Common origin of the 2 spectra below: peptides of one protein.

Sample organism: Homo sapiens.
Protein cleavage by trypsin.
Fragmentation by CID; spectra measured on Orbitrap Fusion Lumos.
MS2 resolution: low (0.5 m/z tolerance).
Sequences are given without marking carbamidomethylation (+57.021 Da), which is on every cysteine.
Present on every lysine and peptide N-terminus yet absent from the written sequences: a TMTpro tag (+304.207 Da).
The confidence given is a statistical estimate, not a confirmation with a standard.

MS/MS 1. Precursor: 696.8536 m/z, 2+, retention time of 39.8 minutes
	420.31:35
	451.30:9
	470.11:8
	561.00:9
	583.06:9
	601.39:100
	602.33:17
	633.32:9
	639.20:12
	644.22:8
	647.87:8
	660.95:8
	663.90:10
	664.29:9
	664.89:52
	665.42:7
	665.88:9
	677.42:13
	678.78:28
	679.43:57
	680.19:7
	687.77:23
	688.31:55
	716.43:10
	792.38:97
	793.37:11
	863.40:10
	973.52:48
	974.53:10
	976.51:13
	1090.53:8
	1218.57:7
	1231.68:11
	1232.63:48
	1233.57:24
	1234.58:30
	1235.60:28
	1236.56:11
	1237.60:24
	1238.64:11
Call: DQEDALNQR (very strong)
Annotation: y5 601.39; y6 716.43; y8 973.52; b1 420.31; b3 677.42; b4 792.38; b5 863.40; b6 976.51; b7 1090.53; b8 1218.57; prec-H2O²⁺ 688.31; y5 M+1 602.33; b4 M+1 793.37; y8 M+1 974.53

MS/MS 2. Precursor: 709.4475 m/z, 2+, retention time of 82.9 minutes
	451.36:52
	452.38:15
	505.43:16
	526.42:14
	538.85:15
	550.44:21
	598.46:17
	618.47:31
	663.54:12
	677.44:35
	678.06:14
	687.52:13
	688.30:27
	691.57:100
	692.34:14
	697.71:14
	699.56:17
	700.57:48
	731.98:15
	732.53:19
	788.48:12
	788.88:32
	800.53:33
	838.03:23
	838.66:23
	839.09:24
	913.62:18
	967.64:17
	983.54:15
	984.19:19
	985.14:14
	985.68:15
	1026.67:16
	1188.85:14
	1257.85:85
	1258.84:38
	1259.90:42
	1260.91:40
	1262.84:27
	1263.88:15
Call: SLLTTFK (very strong)
Annotation: y1 451.36; y2 598.46; y3 699.56; y4 800.53; y5 913.62; y6 1026.67; b2 505.43; b3 618.47; b6 967.64; prec-H2O²⁺ 700.57; y1 M+1 452.38

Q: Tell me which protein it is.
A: Terminal uridylyltransferase 7 (TUT7, Q5VYS8).

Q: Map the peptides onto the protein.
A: SLLTTFK (1262-1268), DQEDALNQR (1371-1379).

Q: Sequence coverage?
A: 16/1495 residues (1%).